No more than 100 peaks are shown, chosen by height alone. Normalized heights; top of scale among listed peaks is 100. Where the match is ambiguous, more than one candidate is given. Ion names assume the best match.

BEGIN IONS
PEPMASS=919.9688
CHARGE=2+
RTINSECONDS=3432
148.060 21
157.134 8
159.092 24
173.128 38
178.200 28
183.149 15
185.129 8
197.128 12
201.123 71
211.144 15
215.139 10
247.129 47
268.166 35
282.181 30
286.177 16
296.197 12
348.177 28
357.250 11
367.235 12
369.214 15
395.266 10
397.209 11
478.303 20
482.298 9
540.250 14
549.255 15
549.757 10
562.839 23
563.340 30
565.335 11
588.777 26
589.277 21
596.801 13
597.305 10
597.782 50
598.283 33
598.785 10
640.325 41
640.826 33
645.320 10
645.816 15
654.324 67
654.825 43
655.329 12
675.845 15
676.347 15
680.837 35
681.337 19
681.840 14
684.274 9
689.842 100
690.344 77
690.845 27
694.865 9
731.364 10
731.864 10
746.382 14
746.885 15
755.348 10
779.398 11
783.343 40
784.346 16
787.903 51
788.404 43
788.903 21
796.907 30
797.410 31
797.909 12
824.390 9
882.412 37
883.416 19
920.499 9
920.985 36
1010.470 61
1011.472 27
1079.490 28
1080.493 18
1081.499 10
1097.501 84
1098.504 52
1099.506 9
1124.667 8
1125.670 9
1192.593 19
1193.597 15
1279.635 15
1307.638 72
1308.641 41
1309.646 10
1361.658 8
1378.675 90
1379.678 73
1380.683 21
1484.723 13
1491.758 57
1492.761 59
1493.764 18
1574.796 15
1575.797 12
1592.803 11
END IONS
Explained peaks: y1 +E (148.060), y2 +V (247.129), y3 +T (348.177), b6 (684.274), b7 +V (783.343), b8 +V (882.412), b9 +Q (1010.470), b10 +S (1097.501), b10++ (549.255), b11++ +P (597.782), b12 +I (1307.638), b12++ (654.324), b13 +A (1378.675), b13++ (689.842), b14 +I (1491.758), b14++ (746.382), b15 +T (1592.803), b15++ (796.907), b10-H2O (1079.490), b10-H2O++ (540.250), b11-H2O++ (588.777), b12-H2O++ (645.320), b12-NH3++ (645.816), b13-NH3 (1361.658), b13-H2O++ (680.837), b15-H2O (1574.796), b15-H2O++ (787.903), a7 (755.348), internal IA-CO (157.134), internal TV-CO (173.128), internal PI-CO (183.149), internal IA (185.129), internal IT-H2O (197.128), internal TV (201.123), internal PI (211.144), internal IT (215.139), internal AIT-H2O (268.166), internal PIA (282.181), internal AIT (286.177), internal SPIA (369.214), internal PIAI (395.266), immonium W (159.092), b10++ M+1 (549.757), b11-H2O++ M+1 (589.277), b11++ M+1 (598.283), b11++ M+2 (598.785), b12++ M+1 (654.825), b12++ M+2 (655.329), b13-H2O++ M+1 (681.337), b13-H2O++ M+2 (681.840), b13++ M+1 (690.344), b13++ M+2 (690.845), b14++ M+1 (746.885), b7 M+1 (784.346), b15-H2O++ M+1 (788.404), b15-H2O++ M+2 (788.903), b15++ M+1 (797.410), b15++ M+2 (797.909), b8 M+1 (883.416), b9 M+1 (1011.472), b10-H2O M+1 (1080.493), b10-H2O M+2 (1081.499), b10 M+1 (1098.504), b10 M+2 (1099.506), b12 M+1 (1308.641), b12 M+2 (1309.646), b13 M+1 (1379.678), b13 M+2 (1380.683), b14 M+1 (1492.761), b14 M+2 (1493.764), b15-H2O M+1 (1575.797)
Candidate peptides:
* WTDGSHVVQSPIAITVE - 99%
PTMs: none | Elemental formula: C82H127N21O27 | Precursor error: +1.1 ppm | Intensity explained: 82% | Cleavages seen: 11 of 16 | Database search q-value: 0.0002 | From protein: Subtilisin-like protease (LOC112295146, A0A2K1J0K0) | Measured neutral mass: 1837.923 Da | Residues whose order the peaks leave open: W1-H6

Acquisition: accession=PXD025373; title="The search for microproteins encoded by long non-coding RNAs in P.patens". The sample was prepared from Physcomitrium patens. Recorded for this sample: material: gametophore; extract: endogenous peptides. Sample preparation did not include digestion with a protease. Tandem mass spectra were obtained on Q Exactive HF by means of HCD fragmentation.